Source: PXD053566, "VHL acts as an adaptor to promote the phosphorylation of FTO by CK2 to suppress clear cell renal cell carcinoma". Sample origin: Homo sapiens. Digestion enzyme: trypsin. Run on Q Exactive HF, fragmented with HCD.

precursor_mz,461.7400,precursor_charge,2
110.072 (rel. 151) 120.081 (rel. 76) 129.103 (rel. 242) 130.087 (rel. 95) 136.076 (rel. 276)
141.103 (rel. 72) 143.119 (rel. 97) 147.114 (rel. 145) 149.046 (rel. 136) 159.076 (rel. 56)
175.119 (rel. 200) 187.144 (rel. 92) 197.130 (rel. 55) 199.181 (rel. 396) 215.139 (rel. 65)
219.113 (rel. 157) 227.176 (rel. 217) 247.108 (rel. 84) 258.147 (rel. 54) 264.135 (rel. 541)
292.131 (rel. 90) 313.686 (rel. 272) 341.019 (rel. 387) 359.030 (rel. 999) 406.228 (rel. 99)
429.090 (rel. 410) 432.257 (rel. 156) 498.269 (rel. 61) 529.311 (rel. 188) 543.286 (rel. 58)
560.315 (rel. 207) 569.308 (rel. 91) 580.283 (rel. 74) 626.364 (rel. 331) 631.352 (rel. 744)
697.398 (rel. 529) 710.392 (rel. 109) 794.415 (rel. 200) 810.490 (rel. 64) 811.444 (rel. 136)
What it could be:
- (cam)-AYAQGISR (0.85)
Mods: carbamidomethylation on the N-terminus | Chemical formula: C39H63N13O13 | Precursor error: -1.5 ppm | Intensity explained: 30% | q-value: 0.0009 | Protein's organism: Homo sapiens | Neutral mass: 921.465 Da | Residues the ladder does not order: G5-S7
Ion assignments:
  631.352 y6
  264.135 a2
  136.076 imm(Y)
  560.315 y5
  794.415 y7
  175.119 y1
  432.257 y4
  292.131 b2
  543.286 y5-NH3
  258.147 internal GIS